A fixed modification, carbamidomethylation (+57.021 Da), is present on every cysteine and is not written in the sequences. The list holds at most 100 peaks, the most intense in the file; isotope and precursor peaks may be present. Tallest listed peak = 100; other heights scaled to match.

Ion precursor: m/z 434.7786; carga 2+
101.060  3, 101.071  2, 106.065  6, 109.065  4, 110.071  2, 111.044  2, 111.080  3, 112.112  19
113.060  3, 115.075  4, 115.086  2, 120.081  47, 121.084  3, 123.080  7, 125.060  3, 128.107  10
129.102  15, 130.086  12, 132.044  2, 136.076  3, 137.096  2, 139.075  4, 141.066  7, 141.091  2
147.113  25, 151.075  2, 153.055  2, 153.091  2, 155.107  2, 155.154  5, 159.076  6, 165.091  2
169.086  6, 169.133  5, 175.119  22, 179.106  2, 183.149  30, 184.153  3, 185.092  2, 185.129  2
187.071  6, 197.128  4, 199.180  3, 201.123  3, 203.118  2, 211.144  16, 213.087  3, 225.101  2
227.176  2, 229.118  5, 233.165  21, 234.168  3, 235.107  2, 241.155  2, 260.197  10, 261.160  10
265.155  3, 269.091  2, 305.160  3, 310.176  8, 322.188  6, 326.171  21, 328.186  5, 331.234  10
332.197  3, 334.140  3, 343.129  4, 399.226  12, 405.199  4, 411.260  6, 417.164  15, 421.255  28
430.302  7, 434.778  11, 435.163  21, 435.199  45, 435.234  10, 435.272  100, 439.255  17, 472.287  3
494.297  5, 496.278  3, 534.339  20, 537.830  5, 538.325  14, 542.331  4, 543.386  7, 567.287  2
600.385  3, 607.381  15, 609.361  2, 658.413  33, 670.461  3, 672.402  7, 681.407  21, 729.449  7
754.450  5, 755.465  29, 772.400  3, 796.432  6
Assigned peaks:
  147.113 y1
  260.197 y2
  331.234 y3
  430.302 y4
  543.386 y5
  658.413 y6
  729.449 y7
  211.144 b2
  326.171 b3
  439.255 b4
  538.325 b5
  609.361 b6
  129.102 y1-H2O
  130.086 y1-NH3
  112.112 a1
  183.149 a2
  411.260 a4
  434.778 prec 2+
  328.186 int DIV
  399.226 int ADIV
  184.153 a2 iso1
Call: (+26.02)-IADIVALK, probable, 85%
Theoretical neutral mass: 867.5430 Da; Error: -0.4 ppm; Share of listed intensity explained: 31%; Cleavages seen: 7 of 7; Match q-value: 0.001

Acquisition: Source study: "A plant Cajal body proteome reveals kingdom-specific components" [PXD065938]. Sample species: Nicotiana benthamiana. Experimental condition: material: leaf nuclear fractions and isolated Cajal bodies; extract: fluorescence-activated sorted nuclei and particles, crosslink reversed; method: label-free, Orbitrap Exploris 480, top20 HCD; pooled peak list. For digestion, trypsin was used. These are deconvoluted peaks, so an ion of higher charge, the precursor included, can appear at its 1+ m/z.